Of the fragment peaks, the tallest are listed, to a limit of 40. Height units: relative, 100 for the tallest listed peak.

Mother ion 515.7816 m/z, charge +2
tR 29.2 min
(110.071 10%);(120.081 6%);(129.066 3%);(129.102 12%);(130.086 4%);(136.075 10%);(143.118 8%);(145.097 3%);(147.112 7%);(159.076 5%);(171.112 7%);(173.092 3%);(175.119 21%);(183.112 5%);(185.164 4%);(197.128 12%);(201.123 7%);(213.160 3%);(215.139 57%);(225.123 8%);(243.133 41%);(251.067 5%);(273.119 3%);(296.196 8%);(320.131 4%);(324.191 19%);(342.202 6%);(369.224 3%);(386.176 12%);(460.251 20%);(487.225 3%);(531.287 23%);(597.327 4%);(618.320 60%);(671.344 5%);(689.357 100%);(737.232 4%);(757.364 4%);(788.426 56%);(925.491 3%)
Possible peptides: {"ELVASAGLDR": "99%"}
Formula: C43H75N13O16 | Calculated mass: 1029.5455 Da | Precursor error: +3.1 ppm | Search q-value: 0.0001 | Stretches of unproven order: E1-L2, G7-D9
Annotation: y7 689.357 | y6 618.320 | a2 215.139 | y8 788.426 | b2 243.133 | y5 531.287 | y1 175.119 | y4 460.251 | b3-H2O 324.191 | internal VA-CO 143.118 | b2-H2O 225.123 | internal VA 171.112 | b3 342.202 | internal AS 159.076 | y7-H2O 671.344 | internal LV-CO 185.164 | internal AG 129.066 | y2-NH3 273.119 | internal LV 213.160

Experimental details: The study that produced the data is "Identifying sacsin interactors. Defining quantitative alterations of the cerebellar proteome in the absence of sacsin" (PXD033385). Organisms in this study: Homo sapiens and Mus musculus. Experimental condition: strain: C57BL/6; material: cerebellum; genotype: wild type; extract: whole tissue lysate (8 M urea); method: Orbitrap Exploris 480. Proteolysis was carried out with trypsin. MS2 fragmentation method: HCD.